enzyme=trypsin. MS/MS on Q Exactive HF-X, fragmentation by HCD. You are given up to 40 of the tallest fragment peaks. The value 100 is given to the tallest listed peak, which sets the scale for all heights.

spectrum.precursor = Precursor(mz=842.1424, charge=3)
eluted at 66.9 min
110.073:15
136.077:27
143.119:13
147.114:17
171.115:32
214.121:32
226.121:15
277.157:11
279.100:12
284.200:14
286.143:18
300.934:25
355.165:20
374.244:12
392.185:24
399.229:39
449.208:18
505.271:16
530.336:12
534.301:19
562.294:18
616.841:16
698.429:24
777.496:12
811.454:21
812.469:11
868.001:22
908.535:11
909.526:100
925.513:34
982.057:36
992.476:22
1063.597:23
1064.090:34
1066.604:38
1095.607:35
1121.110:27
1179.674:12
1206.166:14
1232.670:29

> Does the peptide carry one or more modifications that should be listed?
No modification to report.

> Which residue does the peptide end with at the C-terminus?
Lysine, symbol K.

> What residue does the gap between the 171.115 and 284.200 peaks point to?
Observed 113.085, residue mass 113.084, matched to leucine or isoleucine (L/I).

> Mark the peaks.
immonium H (110.073) | immonium Y (136.077) | a2 (143.119) | y1 (147.114) | b2 (171.115) | PAG internal (226.121) | YL internal (277.157) | DY internal (279.100) | b3 (284.200) | GLD internal (286.143) | y3 (374.244) | LDY internal (392.185) | b4 (399.229) | GLDY internal (449.208) | LDYL internal (505.271) | y5 (530.336) | a5 (534.301) | b5 (562.294) | y11++ (616.841) | y7 (698.429) | y14++ (811.454) | y8 (812.469) | y15++ (868.001) | y9 (909.526) | y16++ (925.513) | y17++ (982.057) | y18++ (1063.597) | y18++ M+1 (1064.090) | y10 (1095.607) | y19++ (1121.110) | y21++ (1206.166) | y11 (1232.670)

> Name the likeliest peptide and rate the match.
1. LGLDYLDLYLIHWPNPAGVQVK | 90%